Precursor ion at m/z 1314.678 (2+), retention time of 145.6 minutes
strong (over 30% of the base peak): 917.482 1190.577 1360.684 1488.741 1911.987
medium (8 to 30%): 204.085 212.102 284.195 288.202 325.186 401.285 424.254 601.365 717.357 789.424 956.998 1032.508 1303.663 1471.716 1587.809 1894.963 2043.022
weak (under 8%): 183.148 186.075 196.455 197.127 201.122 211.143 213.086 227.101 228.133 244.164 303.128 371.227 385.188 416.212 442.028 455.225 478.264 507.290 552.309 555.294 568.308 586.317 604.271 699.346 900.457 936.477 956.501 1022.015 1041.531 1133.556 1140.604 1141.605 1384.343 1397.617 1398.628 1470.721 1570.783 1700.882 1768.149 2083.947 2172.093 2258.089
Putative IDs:
1) GLLSSQMPNLVQGIGTDQGMAEILR - confident
Elemental formula: C111H190N32O37S2
Calculated monoisotopic mass: 2627.3411 Da
Bond coverage: 17 of 24
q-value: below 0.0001
Protein's organism: Sparus aurata
Precursor neutral mass: 2627.341 Da
Peaks accounted for: internal LS 201.12 | internal PN 212.10 | internal NL 228.13 | b(3)+ 284.20 | y(2)+ 288.20 | internal SSQ 303.13 | internal PNL 325.19 | b(4)+ 371.23 | y(3)+ 401.29 | internal LSSQ 416.21 | internal PNLV 424.25 | internal PNLVQ 552.31 | b(6)-H2O+ 568.31 | b(6)+ 586.32 | y(5)+ 601.37 | b(7)-H2O+ 699.35 | b(7)+ 717.36 | y(7)+ 789.42 | y(8)-NH3+ 900.46 | y(8)+ 917.48 | y(18)++ 956.50 | y(18)++ M+1 957.00 | y(19)++ 1022.02 | y(9)+ 1032.51 | b(10)+ 1041.53 | y(10)+ 1133.56 | b(11)+ 1140.60 | b(11)+ M+1 1141.61 | y(11)+ 1190.58 | y(12)+ 1303.66 | y(13)+ 1360.68 | y(14)-H2O+ 1470.72 | y(14)-NH3+ 1471.72 | y(14)+ 1488.74 | y(15)-NH3+ 1570.78 | y(15)+ 1587.81 | y(16)+ 1700.88 | y(18)-NH3+ 1894.96 | y(18)+ 1911.99 | y(19)+ 2043.02

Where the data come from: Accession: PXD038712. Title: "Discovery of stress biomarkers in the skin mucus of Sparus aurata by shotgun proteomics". Sample organism: Sparus aurata. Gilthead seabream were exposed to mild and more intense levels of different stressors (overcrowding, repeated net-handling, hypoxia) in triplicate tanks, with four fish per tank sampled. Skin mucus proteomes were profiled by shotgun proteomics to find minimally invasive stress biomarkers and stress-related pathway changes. Enzyme: trypsin. The data come from Q Exactive.